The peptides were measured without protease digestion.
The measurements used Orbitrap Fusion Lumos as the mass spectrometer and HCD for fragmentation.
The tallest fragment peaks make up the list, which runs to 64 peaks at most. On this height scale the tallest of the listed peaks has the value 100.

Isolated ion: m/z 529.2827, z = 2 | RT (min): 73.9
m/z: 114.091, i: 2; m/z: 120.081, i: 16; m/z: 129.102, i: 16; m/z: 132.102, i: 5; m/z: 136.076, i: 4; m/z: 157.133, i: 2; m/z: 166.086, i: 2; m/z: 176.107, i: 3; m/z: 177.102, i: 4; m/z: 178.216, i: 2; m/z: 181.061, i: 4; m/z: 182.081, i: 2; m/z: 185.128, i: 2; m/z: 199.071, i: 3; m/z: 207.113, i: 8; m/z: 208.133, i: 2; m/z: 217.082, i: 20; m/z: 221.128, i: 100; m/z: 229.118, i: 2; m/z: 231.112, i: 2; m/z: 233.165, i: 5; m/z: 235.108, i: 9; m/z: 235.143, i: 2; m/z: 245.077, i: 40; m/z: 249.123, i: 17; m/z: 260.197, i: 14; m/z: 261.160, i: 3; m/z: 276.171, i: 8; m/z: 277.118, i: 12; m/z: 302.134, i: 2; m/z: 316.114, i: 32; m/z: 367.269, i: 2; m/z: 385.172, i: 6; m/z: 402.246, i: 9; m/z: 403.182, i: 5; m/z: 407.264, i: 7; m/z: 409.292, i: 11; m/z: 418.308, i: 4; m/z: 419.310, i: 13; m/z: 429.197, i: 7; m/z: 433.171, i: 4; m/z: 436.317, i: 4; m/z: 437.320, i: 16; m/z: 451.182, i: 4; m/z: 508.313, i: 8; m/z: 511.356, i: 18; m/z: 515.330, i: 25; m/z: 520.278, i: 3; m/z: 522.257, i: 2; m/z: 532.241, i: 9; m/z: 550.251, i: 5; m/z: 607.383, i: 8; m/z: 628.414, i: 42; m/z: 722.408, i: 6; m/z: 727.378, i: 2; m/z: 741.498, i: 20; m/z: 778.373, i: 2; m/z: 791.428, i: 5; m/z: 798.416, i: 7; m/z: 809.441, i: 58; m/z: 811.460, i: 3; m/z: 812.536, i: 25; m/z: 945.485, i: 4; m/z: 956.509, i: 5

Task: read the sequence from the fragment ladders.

Charge 2+ and m/z 529.2827 put the neutral mass of the precursor at 1056.551 Da.

Here is the y series, read from the C-terminus and starting from water plus a proton (19.018):
y1 132.102: +113.084 = L/I
y2 260.197: +128.095 = K
y3 407.264: +147.067 = F
y4 508.313: +101.049 = T
y5 607.383: +99.070 = V
y6 722.408: +115.025 = D
y7 809.441: +87.033 = S
y8 956.509: +147.068 = F
From the last y ion to the intact peptide (MH+): 101.05 = T

b ladder from the N-terminus, baseline proton = 1.007:
b2 249.123: +248.116 = maybe F + T; order not shown
b4 451.182: +202.059 = maybe A + M, or C + V, or D + S; order not shown
b5 550.251: +99.069 = V

The matching peptide is TFSDVTFKL; 1056.549 Da is its calculated mass. The steps do not tell L from I, so the letters chosen there are not shown by the ladders.

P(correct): 99%
Fragment ions: a2 at 221.128, y7 at 809.441, b2 at 249.123, imm. F at 120.081, y2 at 260.197, b5-H2O at 532.241, y4 at 508.313, y5 at 607.383, y3 at 407.264, y6 at 722.408, internal SDVT at 403.182, b5 at 550.251, y7-H2O at 791.428, y1 at 132.102, y8 at 956.509, b4 at 451.182, b4-H2O at 433.171, p-H2O²⁺ at 520.278, a5 at 522.257, b2-H2O at 231.112, y1-H2O at 114.091, internal SDV at 302.134